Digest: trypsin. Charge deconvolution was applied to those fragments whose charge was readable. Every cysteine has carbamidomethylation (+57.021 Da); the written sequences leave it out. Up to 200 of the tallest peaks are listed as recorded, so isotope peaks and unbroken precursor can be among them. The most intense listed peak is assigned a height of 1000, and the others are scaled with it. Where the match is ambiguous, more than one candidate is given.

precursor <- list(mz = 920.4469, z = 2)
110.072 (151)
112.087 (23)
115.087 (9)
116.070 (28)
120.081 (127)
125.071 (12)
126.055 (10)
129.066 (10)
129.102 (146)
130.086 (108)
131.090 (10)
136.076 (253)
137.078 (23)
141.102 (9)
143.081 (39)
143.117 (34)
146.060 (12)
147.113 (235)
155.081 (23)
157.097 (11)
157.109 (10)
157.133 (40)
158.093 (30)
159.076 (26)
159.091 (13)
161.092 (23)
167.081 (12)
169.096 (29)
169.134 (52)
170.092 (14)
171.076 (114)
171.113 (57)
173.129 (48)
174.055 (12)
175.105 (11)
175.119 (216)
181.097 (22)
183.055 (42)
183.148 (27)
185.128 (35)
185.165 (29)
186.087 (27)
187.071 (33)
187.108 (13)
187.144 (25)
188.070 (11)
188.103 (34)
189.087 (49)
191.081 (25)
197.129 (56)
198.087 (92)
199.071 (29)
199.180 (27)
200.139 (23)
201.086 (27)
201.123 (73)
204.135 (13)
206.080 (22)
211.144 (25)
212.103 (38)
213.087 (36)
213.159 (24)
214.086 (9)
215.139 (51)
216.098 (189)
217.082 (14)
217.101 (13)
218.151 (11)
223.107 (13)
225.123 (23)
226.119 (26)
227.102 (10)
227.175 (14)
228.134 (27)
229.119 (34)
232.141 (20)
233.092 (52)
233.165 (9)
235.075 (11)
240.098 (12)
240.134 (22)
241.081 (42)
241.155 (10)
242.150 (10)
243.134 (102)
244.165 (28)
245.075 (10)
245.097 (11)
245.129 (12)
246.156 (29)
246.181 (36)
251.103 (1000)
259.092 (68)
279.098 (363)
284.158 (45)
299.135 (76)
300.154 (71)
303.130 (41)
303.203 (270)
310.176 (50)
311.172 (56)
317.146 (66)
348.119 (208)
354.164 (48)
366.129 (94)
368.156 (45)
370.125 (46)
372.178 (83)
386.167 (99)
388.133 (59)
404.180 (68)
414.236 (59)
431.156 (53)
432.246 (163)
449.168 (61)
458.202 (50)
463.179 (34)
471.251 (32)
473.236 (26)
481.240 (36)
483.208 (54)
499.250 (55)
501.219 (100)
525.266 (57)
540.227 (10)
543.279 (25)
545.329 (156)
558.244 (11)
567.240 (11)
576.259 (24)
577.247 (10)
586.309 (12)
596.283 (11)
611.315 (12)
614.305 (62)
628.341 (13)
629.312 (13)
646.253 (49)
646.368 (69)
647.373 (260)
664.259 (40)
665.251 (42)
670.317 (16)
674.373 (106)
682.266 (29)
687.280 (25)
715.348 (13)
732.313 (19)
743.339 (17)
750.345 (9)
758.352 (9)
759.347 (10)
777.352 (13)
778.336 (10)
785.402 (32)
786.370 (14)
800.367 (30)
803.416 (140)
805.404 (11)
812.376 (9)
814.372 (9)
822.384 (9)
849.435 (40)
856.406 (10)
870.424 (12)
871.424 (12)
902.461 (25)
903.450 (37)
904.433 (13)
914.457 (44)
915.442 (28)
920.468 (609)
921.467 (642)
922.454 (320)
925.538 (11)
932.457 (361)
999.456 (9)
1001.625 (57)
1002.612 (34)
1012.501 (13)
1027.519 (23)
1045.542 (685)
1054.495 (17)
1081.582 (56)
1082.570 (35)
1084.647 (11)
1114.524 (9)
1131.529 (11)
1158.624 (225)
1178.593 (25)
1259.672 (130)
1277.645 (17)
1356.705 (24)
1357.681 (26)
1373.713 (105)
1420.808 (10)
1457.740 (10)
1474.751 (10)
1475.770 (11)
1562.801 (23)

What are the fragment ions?
y1 +K 147.113 | y2 +V 246.181 | y3 +G 303.203 | y4 +E 432.246 | y5 +L 545.329 | y6 +E 674.373 | y7 +E 803.416 | y8 +E 932.457 | y9 +I 1045.542 | y10 +I 1158.624 | y11 +T 1259.672 | y12 +N 1373.713 | y13 +T 1474.751 | b2 +DY 279.098 | b3 +S 366.129 | b6 +TNT 682.266 | y1-H2O 129.102 | y1-NH3 130.086 | y4-H2O 414.236 | y7-H2O 785.402 | y13-NH3 1457.740 | b3-H2O 348.119 | b4-H2O 449.168 | b6-H2O 664.259 | a2 251.103 | int GV 157.097 | int EG-CO 159.076 | int ST-CO 161.092 | int ST-H2O 171.076 | int EG 187.071 | int TI-CO 187.144 | int TN-CO 188.103 | int ST 189.087 | int TI-H2O 197.129 | int TN-H2O 198.087 | int II-CO 199.180 | int TI 215.139 | int TN 216.098 | int IE-H2O 225.123 | int II 227.175 | int EE-H2O 241.081 | int IE 243.134 | int EE 259.092 | int TNT-H2O 299.135 | int LEG 300.154 | int STN 303.130 | int TNT 317.146 | int IEE-H2O 354.164 | int EEE-H2O 370.125 | int IEE 372.178 | int EEE 388.133 | int STNT 404.180 | int IEEE 501.219 | immonium Y 136.076 | y1-NH3 isotope 131.090 | immonium Y isotope 137.078 | int TN isotope 217.101

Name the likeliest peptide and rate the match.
{"DYSTNTIIEEELEGVK": 0.99}